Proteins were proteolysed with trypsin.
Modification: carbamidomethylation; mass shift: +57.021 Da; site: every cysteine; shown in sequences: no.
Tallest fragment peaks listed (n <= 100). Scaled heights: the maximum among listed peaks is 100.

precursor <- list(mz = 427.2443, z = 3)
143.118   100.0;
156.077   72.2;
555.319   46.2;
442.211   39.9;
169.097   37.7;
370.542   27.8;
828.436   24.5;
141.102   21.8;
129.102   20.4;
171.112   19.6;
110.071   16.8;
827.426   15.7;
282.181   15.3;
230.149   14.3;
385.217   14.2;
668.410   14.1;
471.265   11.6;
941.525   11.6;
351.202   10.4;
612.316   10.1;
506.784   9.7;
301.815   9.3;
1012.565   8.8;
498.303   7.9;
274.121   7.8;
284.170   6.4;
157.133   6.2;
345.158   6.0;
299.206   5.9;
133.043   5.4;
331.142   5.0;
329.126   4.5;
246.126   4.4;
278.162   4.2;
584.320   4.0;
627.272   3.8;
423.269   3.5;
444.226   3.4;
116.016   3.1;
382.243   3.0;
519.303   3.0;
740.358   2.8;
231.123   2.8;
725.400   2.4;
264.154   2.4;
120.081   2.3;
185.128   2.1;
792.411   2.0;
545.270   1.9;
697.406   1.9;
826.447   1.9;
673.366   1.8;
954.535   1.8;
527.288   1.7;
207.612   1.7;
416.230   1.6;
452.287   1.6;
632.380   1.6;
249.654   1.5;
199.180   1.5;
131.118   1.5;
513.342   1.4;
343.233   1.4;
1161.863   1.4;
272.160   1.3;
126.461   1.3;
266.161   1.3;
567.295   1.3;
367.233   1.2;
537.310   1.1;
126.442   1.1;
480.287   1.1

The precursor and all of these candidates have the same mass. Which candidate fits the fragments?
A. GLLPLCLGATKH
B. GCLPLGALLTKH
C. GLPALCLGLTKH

The answer is C, GLPALCLGLTKH. In terms of matched b and y ions, the counts are 5 for A, 6 for B and 17 for C.

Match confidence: very high
Annotation: 110.071 Imm-H | 133.043 Imm-C(cam) | 141.102 internal PA-CO | 143.118 a2 | 156.077 y1 | 157.133 internal AL-CO | 169.097 internal PA | 171.112 b2 | 185.128 internal AL | 230.149 internal TK | 246.126 internal LC-CO | 249.654 y4²⁺ | 266.161 y2-H2O | 272.160 internal GLT | 274.121 internal LC | 278.162 y5²⁺ | 282.181 internal LPA | 284.170 y2 | 331.142 internal CLG | 343.233 internal LTK | 345.158 internal ALC | 370.542 y10³⁺ | 385.217 y3 | 442.211 internal PALC | 444.226 internal LCLG | 452.287 b5 | 471.265 y8²⁺ | 480.287 y4-H2O | 498.303 y4 | 506.784 y9²⁺ | 537.310 y5-H2O | 555.319 y5 | 584.320 a6 | 612.316 b6 | 668.410 y6 | 697.406 a7 | 725.400 b7 | 828.436 y7 | 941.525 y8 | 1012.565 y9